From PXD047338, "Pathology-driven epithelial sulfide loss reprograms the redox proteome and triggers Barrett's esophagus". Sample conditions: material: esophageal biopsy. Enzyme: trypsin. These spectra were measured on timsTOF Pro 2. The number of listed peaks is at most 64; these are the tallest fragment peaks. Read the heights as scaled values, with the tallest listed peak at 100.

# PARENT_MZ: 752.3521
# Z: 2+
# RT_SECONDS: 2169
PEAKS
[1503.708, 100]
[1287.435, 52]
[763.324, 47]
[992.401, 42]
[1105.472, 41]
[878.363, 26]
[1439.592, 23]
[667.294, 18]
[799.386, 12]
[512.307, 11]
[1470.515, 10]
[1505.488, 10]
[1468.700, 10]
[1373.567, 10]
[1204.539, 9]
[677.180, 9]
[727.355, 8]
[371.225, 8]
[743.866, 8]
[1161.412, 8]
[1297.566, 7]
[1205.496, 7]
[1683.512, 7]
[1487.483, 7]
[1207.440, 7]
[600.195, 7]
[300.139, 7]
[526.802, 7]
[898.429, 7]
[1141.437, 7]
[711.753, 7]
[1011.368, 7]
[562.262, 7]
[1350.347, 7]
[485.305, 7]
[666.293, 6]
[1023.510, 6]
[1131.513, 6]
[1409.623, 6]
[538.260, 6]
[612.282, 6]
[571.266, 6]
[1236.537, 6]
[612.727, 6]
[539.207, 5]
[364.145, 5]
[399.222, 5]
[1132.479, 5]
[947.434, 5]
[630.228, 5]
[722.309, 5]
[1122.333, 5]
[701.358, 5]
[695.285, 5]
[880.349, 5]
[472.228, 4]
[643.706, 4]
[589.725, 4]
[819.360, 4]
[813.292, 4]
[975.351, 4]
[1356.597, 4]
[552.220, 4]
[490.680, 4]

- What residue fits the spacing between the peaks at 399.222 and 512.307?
  The gap is 113.085, which matches leucine or isoleucine (L/I), residue mass 113.084.

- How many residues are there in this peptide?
  Number of residues: 13.

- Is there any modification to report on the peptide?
  Yes. Modification entry: oxidation on M11.

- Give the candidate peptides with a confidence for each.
  * VAEVLNDPENM[+15.9949]EK [secure, 99%]

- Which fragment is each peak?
  763.32 -> y6; 992.40 -> y8; 1105.47 -> y9; 878.36 -> y7; 667.29 -> y11²⁺; 512.31 -> b5; 1204.54 -> y10; 371.23 -> a4; 399.22 -> b4; 975.35 -> y8-NH3

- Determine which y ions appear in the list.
  y6, y7, y8, y9, y10 and y11.

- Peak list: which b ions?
  b4 and b5.

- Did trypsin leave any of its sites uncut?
  No site was missed.